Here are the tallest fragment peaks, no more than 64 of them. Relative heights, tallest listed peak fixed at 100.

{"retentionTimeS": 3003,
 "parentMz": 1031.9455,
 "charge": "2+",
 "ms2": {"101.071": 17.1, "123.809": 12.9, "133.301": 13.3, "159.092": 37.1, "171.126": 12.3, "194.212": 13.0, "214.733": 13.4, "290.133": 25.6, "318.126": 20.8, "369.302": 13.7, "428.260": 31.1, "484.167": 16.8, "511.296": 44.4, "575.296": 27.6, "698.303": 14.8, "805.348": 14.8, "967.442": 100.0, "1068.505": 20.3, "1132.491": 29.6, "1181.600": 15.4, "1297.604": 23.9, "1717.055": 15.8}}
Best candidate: WMQGAEDLTPEDDM[Oxidation]PVGR, 0.90
Monoisotopic mass: 2061.8772 Da | Explained intensity: 65% | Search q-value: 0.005 | Precursor neutral mass: 2061.876 Da | Order taken from the database: W1-M2, Q3-L8, T9-E11, P15-R18
Matched peaks:
y_9-CH4SO: 967.442
y_5-CH4SO: 511.296
imm. W: 159.092
y_4: 428.260
y_10: 1132.491
y_5: 575.296
a_2: 290.133
b_2: 318.126
imm. Q: 101.071
y_7: 805.348

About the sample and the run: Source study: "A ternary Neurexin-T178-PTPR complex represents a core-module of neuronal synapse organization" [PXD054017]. Organisms in this study: Mus musculus and Rattus norvegicus. Digestion of the proteins employed trypsin.